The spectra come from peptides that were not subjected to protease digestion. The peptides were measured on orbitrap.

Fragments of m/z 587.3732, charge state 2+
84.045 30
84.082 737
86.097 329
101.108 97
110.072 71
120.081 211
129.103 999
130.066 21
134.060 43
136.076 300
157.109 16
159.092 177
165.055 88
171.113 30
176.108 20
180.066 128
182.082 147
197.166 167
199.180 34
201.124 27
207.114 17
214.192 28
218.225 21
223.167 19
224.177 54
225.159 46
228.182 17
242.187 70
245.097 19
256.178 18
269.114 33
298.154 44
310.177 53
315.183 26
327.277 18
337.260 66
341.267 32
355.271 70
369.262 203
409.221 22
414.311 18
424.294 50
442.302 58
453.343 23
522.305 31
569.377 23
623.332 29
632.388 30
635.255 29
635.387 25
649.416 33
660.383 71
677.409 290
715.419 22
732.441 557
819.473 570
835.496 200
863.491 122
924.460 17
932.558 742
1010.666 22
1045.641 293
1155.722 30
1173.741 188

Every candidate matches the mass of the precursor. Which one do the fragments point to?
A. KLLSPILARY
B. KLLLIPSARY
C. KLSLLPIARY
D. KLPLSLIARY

A, that is, KLLSPILARY. Matched b and y ions by option: 11 for A, 7 for B, 9 for C and 8 for D.

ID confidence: high, 99%
Peak labels:
imm K-NH3 84.082
imm L/I 86.097
a1 101.108
imm Y 136.076
y1 182.082
internal LS 201.124
a2 214.192
b2-H2O 224.177
b2-NH3 225.159
b2 242.187
a3 327.277
b3-H2O 337.260
b3 355.271
y3 409.221
a4 414.311
b4-H2O 424.294
b4 442.302
y4 522.305
y5 635.387
y6-NH3 715.419
y6 732.441
y7 819.473
y8 932.558
y9 1045.641
precursor 1173.741